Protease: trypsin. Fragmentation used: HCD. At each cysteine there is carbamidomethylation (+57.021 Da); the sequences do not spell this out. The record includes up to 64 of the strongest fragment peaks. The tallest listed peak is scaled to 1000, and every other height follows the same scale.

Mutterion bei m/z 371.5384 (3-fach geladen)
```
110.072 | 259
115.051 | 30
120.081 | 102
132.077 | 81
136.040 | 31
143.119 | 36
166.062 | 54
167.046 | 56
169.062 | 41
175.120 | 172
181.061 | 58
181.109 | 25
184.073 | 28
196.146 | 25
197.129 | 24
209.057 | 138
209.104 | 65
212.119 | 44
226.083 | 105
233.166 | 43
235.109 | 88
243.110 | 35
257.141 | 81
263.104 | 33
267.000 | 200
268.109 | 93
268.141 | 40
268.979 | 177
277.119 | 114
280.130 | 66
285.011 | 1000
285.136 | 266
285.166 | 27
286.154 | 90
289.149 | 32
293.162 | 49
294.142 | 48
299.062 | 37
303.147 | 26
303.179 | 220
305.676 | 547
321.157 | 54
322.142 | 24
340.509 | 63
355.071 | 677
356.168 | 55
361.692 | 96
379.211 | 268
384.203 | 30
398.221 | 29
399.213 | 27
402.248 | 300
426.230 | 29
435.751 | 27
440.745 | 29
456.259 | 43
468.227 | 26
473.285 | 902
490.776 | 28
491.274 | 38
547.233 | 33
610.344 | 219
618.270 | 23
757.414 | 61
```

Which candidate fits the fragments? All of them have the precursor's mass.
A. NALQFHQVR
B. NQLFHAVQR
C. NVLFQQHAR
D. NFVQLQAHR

Candidate B, NQLFHAVQR.

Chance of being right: 0.99
What each peak is: y1 (175.120), y2 (303.179), y3 (402.248), y4 (473.285), y5 (610.344), y5²⁺ (305.676), y6 (757.414), y6²⁺ (379.211), y7²⁺ (435.751), b2 (243.110), y2-H2O (285.166), y2-NH3 (286.154), y4-NH3 (456.259), y8-NH3²⁺ (491.274), b2-NH3 (226.083), internal-HA-CO (181.109), internal-HA (209.104), internal-FH-CO (257.141), internal-FH (285.136), internal-LFH (398.221), immonium H (110.072), immonium F (120.081)